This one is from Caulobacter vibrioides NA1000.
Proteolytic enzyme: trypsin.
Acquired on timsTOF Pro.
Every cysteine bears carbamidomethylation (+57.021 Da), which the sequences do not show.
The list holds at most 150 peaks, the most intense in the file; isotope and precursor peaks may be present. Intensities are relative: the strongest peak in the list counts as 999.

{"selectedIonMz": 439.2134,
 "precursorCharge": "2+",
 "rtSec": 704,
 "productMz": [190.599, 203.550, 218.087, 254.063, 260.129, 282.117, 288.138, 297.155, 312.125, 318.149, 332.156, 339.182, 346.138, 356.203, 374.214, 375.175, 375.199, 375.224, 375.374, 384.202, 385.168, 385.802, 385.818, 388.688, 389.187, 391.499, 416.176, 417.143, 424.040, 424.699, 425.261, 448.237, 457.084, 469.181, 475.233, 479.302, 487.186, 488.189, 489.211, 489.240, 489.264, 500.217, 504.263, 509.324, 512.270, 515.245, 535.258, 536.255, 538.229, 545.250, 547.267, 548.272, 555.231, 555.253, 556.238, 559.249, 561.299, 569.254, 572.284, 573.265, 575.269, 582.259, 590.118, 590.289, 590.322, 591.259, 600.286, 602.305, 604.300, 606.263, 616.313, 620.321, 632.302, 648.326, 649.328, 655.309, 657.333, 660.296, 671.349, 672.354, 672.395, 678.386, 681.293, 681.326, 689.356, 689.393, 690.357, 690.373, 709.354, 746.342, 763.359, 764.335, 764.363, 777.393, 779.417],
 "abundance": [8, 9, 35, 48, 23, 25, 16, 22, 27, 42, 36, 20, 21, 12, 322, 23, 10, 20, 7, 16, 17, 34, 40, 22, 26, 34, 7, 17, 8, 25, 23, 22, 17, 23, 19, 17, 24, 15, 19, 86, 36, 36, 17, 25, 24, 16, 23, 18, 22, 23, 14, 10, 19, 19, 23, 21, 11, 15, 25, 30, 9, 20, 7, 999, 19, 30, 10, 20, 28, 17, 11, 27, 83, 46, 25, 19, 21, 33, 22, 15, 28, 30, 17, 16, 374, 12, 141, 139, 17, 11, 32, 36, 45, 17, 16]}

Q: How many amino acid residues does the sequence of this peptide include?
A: 8 residues long.

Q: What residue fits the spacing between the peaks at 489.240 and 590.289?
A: Gap: 101.049 | Match: threonine (T) | Residue mass: 101.048

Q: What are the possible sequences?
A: GMVTDQAR
Conf.: almost certain

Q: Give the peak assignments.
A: [(288.138, "b3"), (356.203, "y3-H2O"), (374.214, "y3"), (389.187, "b4"), (416.176, "TDQA internal"), (489.240, "y4"), (572.284, "y5-H2O"), (573.265, "y5-NH3"), (590.289, "y5"), (671.349, "y6-H2O"), (672.354, "y6-H2O isotope"), (689.356, "y6"), (690.357, "y6 isotope")]

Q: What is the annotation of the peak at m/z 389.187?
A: m/z: 389.187 | Ion: b4 | Description: the first 4 residues (GMVT), charge 1+

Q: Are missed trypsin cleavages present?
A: None.

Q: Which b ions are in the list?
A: b3 and b4.